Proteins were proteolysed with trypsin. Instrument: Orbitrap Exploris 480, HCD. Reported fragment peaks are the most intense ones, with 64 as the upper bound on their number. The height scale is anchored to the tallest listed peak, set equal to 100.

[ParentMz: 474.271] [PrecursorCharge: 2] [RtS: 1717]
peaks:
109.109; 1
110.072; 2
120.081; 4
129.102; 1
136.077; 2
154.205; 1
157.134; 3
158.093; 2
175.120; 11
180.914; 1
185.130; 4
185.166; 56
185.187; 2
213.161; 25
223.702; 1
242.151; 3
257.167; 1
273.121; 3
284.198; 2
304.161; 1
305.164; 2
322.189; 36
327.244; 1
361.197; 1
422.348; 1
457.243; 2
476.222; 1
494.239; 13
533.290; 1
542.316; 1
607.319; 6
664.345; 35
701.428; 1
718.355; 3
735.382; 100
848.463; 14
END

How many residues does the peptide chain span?
It has 9 residues.

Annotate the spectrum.
175.12 y1
322.19 y2
494.24 y4
607.32 y5
304.16 y5²⁺
664.35 y6
735.38 y7
848.46 y8
213.16 b2
284.20 b3
158.09 y1-NH3
305.16 y2-NH3
718.36 y7-NH3
185.17 a2
157.13 int LA-CO
185.13 int LA
242.15 int LAG
120.08 immonium F

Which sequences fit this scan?
#1 VLAGLGDFR 99%

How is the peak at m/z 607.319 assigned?
Peak m/z 607.319 -> y5: the last 5 residues (LGDFR), charge 1+.

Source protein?
Tat pathway signal protein (C3Y92_12675, A0A4P6HN31, Solidesulfovibrio carbinolicus), residues 65 to 73.

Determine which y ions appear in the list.
y1, y2, y4, y5, y6, y7 and y8.